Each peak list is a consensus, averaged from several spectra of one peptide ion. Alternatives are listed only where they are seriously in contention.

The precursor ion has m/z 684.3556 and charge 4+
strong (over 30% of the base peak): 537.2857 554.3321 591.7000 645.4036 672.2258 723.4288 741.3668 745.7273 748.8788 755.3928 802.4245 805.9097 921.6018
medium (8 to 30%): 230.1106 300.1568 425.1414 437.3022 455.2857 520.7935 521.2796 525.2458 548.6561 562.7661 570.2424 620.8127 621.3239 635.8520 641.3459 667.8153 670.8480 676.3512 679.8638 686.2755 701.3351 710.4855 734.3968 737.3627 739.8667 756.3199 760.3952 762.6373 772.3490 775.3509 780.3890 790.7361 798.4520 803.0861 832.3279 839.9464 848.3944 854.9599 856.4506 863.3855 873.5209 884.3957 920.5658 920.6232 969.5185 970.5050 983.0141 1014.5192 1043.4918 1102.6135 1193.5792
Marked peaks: y5^2 at 300.1568 | y7 at 755.3928 | y9 at 969.5185 | y10^2 at 520.7935 | y12^2 at 620.8127 | y14^2 at 748.8788 | y15^3 at 537.2857 | y16^2 at 854.9599 | y24^3 at 802.4245 | b11 at 884.3957 | y7-H2O at 737.3627 | y13-NH3^2 at 676.3512 | y14-H2O^2 at 739.8667 | precursor-H2O^4 at 679.8638 | y12^2 M+1 at 621.3239
Shortlist:
* GSAGGPGEASLAAVLQQAEATLGVDLSHK, 0.90
Modifications: none
Monoisotopic mass: 2733.3933 Da
Intensity explained: 29%
Stretches of unproven order: G1-G5, P6-L11, A18-E19, T21-L22, G23-V24, D25-K29

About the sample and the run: The sample material stems from Zea mays. Frag. method: CID.